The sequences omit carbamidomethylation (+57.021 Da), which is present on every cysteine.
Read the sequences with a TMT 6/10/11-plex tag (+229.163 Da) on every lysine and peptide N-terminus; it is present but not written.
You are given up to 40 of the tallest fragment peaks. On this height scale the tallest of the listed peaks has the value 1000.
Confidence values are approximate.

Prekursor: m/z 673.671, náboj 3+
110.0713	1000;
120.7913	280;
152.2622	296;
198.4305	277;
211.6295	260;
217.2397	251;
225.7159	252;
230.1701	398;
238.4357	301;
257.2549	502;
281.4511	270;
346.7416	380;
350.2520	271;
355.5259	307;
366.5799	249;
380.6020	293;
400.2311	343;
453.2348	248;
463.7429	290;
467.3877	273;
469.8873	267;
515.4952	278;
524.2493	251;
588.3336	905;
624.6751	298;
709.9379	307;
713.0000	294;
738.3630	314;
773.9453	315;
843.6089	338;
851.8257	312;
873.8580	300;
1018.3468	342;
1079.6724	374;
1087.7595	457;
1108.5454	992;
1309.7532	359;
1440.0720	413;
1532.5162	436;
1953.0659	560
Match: WATHGEPSSVNSHPQR [90%]
PTMs: only the fixed ones; Molecular formula: C84[13C]4H132N27[15N]O27; Explained intensity: 27%; Bond coverage: 4 of 15; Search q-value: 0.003; From protein: glutamine--fructose-6-phosphate transaminase (isomerizing) (MGAL_10B057027, A0A8B6ETS8); Species: Mytilus galloprovincialis; Residues the ladder does not order: W1-T3, H4-E6, P7-V10, N11-H13, P14-R16
Explained peaks:
ion	m/z
imm(H)	110.0713
intact tag	230.1701
y3	400.2311
b3	588.3336
y6	738.3630
y10	1108.5454

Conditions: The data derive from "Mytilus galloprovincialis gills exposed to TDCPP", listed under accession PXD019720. Species of origin: Mytilus galloprovincialis. Sample details: run type: fraction series; material: gills; mixed conditions: control, solvent control (acetone) and TDCPP 10 µg/L at 7 and 28 days; extract: high pH reversed-phase peptide fraction; fraction: fraction 7. The digest was prepared with trypsin. Analysis was carried out on LTQ Orbitrap Elite.